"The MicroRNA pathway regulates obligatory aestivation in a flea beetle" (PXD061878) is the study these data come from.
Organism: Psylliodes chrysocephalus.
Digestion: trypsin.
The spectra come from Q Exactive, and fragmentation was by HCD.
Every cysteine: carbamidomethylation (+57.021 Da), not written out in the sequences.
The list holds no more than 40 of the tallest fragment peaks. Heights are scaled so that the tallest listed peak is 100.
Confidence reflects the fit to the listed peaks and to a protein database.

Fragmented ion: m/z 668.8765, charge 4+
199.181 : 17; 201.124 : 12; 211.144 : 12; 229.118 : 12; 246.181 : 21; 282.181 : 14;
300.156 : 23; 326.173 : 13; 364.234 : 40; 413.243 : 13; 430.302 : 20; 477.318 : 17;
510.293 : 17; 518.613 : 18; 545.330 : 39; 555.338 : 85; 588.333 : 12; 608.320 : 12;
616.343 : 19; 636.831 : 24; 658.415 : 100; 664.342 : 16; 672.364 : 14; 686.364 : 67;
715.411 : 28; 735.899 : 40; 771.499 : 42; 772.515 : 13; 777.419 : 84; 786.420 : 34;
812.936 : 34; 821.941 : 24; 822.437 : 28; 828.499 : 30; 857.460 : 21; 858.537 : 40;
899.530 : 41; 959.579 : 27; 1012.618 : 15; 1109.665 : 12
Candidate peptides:
1. IIHLLNDQHMGVVTAATSLIDALVK - 0.99
Error: +1.4 ppm
Share of listed intensity explained: 70%
Bonds covered: 15 of 24
Protein: AP-2 complex subunit alpha (PSYICH_LOCUS4637, A0A9P0CQT6)
Protein positions: 191-215
Organism: Psylliodes chrysocephalus
Measured neutral mass: 2671.477 Da
Order taken from the database: I1-H3, L5-M10, A22-L23, V24-K25
Fragment annotation:
y6: 658.415
b14-H2O++: 777.419
b12++: 686.364
y7: 771.499
y8: 858.537
b13++: 735.899
b3: 364.234
y5: 545.330
b15-H2O++: 812.936
b14++: 786.420
b15++ iso1: 822.437
y9: 959.579
b15++: 821.941
b11++: 636.831
int. IDA: 300.156
y2: 246.181
b16++: 857.460
y4: 430.302
b4: 477.318
a2: 199.181
b19+++: 672.364
int. LIDA: 413.243
int. VT: 201.124
int. ID: 229.118
b10++: 608.320